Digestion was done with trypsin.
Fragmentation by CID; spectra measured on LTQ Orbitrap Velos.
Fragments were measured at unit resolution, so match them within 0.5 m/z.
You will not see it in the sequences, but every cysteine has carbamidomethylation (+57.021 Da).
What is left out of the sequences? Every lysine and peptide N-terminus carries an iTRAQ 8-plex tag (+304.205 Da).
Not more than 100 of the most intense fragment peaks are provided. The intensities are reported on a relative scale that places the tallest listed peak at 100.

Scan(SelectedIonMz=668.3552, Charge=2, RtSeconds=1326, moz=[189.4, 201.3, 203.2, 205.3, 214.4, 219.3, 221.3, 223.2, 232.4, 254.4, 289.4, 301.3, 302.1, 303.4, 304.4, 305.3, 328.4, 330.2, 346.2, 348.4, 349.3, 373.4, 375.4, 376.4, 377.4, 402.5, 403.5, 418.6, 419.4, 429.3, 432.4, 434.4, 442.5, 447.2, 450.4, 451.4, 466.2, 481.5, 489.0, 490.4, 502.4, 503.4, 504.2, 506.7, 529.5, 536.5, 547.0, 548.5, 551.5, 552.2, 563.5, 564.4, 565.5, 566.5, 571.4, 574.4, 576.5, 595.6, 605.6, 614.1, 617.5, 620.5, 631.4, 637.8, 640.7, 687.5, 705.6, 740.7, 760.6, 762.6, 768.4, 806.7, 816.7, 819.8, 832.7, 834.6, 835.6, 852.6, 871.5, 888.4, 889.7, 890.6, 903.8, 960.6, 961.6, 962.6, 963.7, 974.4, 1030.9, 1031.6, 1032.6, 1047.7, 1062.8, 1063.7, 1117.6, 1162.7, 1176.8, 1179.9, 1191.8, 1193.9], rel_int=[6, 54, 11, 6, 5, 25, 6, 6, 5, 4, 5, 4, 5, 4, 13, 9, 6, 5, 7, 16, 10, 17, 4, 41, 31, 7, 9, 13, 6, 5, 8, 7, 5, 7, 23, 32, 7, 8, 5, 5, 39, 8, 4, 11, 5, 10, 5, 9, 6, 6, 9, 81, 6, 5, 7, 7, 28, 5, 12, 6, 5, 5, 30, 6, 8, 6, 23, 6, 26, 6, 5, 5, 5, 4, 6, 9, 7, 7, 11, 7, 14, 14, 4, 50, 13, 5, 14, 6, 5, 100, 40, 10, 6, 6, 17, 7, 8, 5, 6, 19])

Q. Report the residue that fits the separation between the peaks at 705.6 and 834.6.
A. The match is glutamate (E): gap 129.0, residue mass 129.0.

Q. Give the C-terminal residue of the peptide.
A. R, that is, arginine.

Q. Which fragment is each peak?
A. 960.6 [y8], 376.4 [b1], 502.4 [y4], 631.4 [y5], 576.5 [b3], 760.6 [y6], 705.6 [b4], 373.4 [y3], 348.4 [a1], 963.7 [b6], 889.7 [y7], 961.6 [y8+i], 871.5 [y7-18], 834.6 [b5], 548.5 [a3], 503.4 [y4+i], 687.5 [b4-18], 429.3 [b2-18]

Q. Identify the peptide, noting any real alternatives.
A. AAEEEEVVR
Conf.: 99%

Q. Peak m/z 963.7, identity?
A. The peak at m/z 963.7 is assigned to b6, which represents the first 6 residues (AAEEEE), charge 1+.

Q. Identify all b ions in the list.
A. b1, b3, b4, b5 and b6.